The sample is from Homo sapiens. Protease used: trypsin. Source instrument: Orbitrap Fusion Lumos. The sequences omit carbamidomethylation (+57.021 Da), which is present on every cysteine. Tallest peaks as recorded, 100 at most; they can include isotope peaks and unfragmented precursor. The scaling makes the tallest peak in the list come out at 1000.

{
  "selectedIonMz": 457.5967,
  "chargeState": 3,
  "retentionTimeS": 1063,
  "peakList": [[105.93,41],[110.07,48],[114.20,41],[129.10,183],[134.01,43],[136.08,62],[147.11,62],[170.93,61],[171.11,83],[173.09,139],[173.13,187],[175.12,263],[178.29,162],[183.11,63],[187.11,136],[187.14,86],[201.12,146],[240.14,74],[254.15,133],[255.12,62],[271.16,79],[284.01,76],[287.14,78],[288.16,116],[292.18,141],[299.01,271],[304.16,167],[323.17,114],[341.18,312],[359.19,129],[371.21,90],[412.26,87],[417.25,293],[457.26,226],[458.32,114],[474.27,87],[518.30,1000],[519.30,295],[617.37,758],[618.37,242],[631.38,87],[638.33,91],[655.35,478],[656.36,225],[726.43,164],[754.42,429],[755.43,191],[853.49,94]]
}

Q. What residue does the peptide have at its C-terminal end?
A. R = arginine.

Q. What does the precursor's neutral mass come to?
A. From (m/z − 1.00728) × 3 we get 1369.768 Da.

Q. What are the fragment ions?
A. 171.11 int. LG; 173.13 int. VT-CO; 175.12 y1; 183.11 b2-NH3; 201.12 int. VT; 240.14 b3-NH3; 271.16 b6++; 287.14 y2-NH3; 304.16 y2; 417.25 y3; 518.30 y4; 519.30 y4 isotope; 617.37 y5; 618.37 y5 isotope; 638.33 b8-NH3; 655.35 b8; 656.36 b8 isotope; 726.43 a9; 754.42 b9; 755.43 b9 isotope; 853.49 b10

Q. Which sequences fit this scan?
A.
- KAGNLGGGVVTIER | high

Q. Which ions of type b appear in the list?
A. b6, b8, b9 and b10.

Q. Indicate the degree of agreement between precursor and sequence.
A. Taking 457.5965 as the calculated m/z, the error equals +0.4 ppm.